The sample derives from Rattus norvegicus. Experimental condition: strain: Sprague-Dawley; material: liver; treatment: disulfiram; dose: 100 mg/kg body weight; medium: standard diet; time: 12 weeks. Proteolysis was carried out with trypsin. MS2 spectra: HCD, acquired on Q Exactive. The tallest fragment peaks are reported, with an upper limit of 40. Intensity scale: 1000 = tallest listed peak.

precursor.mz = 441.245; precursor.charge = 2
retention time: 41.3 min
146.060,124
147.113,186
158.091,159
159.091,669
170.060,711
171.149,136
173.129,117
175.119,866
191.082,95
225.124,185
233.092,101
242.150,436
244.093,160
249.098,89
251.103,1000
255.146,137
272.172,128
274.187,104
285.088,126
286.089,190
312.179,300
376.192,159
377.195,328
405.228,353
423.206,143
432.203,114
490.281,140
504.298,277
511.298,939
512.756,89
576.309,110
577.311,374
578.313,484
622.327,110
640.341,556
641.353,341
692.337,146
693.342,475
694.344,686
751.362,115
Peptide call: LQEPAAPR
Probability: 99%
Modifications: none; Elemental formula: C38H64N12O12; Calculated mass: 880.4767 Da; Intensity explained: 31%; Precursor neutral mass: 880.475 Da; Residues whose order the peaks leave open: L1-Q2, P4-A6
Identified fragments:
m/z 175.119: y1
m/z 272.172: y2
m/z 511.298: y5
m/z 640.341: y6
m/z 242.150: b2
m/z 158.091: y1-NH3
m/z 255.146: y2-NH3
m/z 622.327: y6-H2O
m/z 376.192: y7-NH3^2+
m/z 225.124: b2-NH3